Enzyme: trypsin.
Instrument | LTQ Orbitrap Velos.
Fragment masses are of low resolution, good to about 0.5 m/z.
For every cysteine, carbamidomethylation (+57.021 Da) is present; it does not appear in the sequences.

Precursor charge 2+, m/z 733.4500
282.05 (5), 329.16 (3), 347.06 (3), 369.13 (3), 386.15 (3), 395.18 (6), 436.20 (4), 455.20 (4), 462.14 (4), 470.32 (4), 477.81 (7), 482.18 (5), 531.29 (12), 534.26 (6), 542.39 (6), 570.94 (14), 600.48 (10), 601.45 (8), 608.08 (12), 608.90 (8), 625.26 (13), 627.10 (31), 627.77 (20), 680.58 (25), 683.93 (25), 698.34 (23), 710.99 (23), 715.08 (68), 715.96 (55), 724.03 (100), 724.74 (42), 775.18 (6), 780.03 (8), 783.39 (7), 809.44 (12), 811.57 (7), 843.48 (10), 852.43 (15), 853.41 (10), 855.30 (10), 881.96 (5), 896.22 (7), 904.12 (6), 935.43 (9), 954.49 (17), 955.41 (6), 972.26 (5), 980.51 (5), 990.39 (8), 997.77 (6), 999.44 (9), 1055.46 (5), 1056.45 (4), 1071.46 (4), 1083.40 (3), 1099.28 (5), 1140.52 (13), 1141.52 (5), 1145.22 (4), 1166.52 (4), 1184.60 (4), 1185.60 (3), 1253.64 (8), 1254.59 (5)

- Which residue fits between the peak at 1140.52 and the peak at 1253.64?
  Here the gap is 113.12, a match for leucine or isoleucine (L/I) with its residue mass of 113.08.

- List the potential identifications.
  * VLLGETGK(+8)EK(+8)LPR(+10)	99%

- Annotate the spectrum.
  y2 = 282.05, y3 = 395.18, y8++ = 477.81, y4 = 531.29, y9++ = 542.39, y10++ = 570.94, y11++ = 627.10, y12++ = 683.93, parent-H2O++ = 724.03, y7 = 853.41, b9 = 935.43, y8 = 954.49, y8 iso1 = 955.41, b10 = 1071.46, y10 = 1140.52, y10 iso1 = 1141.52, b11-H2O = 1166.52, b11 = 1184.60, b11 iso1 = 1185.60, y11 = 1253.64, y11 iso1 = 1254.59

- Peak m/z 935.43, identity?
  m/z: 935.43 | Ion: b9 | Description: the first 9 residues (VLLGETGKE), charge 1+

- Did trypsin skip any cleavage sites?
  No site was missed.

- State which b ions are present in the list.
  b9, b10 and b11.

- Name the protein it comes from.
  Small ribosomal subunit protein uS17 (RPS11, P62280), residues 23 to 35.